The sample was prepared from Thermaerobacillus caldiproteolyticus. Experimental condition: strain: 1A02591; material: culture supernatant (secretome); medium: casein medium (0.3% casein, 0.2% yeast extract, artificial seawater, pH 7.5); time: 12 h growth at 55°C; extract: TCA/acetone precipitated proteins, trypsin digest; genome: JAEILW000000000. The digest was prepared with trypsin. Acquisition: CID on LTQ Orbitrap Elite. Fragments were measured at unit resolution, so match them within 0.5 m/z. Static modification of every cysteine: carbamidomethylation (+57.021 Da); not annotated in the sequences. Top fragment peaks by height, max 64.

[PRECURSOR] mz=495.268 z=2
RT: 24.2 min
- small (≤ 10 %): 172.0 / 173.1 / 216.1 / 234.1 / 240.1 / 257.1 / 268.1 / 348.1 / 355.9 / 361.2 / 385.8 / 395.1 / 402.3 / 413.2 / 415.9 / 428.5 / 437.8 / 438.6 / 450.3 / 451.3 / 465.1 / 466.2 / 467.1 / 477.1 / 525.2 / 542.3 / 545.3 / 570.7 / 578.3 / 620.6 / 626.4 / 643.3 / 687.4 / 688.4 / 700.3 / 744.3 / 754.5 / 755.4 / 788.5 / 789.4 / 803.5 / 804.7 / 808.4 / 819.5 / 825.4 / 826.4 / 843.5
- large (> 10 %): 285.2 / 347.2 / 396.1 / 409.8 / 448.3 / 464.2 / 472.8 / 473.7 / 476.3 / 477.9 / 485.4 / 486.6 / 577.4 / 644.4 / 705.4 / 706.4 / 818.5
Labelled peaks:
347.2  y(3)+ +TVK
448.3  y(4)+ +T
577.4  y(5)+ +E
705.4  y(6)+ +Q
818.5  y(7)+ +I
409.8  y(7)++
172.0  b(2)+ +GN
285.2  b(3)+ +I
413.2  b(4)+ +Q
542.3  b(5)+ +E
643.3  b(6)+ +T
744.3  b(7)+ +T
843.5  b(8)+ +V
687.4  y(6)-H2O+
688.4  y(6)-NH3+
268.1  b(3)-NH3+
395.1  b(4)-H2O+
396.1  b(4)-NH3+
525.2  b(5)-NH3+
626.4  b(6)-NH3+
825.4  b(8)-H2O+
826.4  b(8)-NH3+
257.1  a(3)+
486.6  precursor-H2O++
578.3  y(5)+ M+1
706.4  y(6)+ M+1
819.5  y(7)+ M+1
Best hit: GNIQETTVK (prob. 99%)
Modified residues: none | Calculated monoisotopic mass: 988.5189 Da | Matched intensity: 58% | From protein: Cytidine deaminase (HNR31_000089, A0A7V9Z3E5) | Precursor neutral mass: 988.521 Da | Order not shown by the fragments: G1-N2